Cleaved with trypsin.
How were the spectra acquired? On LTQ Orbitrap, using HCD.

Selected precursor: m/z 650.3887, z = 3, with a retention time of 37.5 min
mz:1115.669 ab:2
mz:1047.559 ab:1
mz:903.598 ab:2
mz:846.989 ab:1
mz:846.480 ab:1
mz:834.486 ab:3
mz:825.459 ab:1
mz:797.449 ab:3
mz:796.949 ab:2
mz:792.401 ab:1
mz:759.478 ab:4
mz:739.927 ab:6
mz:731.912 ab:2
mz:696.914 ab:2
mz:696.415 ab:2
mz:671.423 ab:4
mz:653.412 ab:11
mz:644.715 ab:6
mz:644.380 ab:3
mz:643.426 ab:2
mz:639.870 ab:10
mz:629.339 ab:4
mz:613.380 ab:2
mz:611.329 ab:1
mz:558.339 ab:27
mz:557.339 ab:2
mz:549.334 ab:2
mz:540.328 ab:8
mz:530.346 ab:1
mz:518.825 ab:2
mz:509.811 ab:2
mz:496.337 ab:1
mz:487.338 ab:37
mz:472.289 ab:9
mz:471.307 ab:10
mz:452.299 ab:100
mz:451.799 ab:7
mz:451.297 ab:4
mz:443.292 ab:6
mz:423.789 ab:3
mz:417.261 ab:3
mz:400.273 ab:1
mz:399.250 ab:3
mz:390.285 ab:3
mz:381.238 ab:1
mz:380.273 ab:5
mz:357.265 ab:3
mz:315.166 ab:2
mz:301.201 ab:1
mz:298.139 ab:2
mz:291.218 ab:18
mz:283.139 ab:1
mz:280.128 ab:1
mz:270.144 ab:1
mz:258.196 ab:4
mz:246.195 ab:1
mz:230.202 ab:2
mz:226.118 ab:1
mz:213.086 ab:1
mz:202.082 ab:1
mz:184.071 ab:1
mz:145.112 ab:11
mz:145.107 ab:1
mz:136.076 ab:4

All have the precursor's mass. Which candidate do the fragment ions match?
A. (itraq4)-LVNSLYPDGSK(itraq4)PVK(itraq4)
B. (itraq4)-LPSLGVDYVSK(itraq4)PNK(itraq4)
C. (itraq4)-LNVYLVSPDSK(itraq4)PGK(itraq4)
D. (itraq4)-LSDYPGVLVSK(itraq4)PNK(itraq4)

(itraq4)-LVNSLYPDGSK(itraq4)PVK(itraq4) (A). Matches among the b and y ions: 21 for A, 3 for B, 5 for C and 3 for D.

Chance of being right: 99%
Labelled peaks: 452.299 y6^2+, 487.338 y3, 558.339 b4, 291.218 y1, 653.412 b5-H2O, 639.870 y9^2+, 471.307 b3, 540.328 b4-H2O, 739.927 y11^2+, 443.292 y6-H2O^2+, 644.715 p-NH3^3+, 380.273 y4^2+, 671.423 b5, 629.339 int PDGSK(itraq4), 136.076 immonium Y, 258.196 b1, 399.250 int GSK(itraq4)-H2O, 390.285 y2, 644.380 p-H2O^3+, 357.265 b2, 834.486 b6, 417.261 int GSK(itraq4), 423.789 y5^2+, 797.449 y12^2+ iso1, 903.598 y6, 696.914 y10^2+ iso1, 509.811 y7^2+, 1115.669 y8, 796.949 y12^2+, 230.202 a1, 549.334 y8-H2O^2+, 731.912 b11^2+, 696.415 y10^2+, 315.166 int NSL, 643.426 a5, 846.989 y13^2+ iso1, 530.346 a4, 213.086 int PD, 846.480 y13^2+, 184.071 int NS-H2O, 202.082 int NS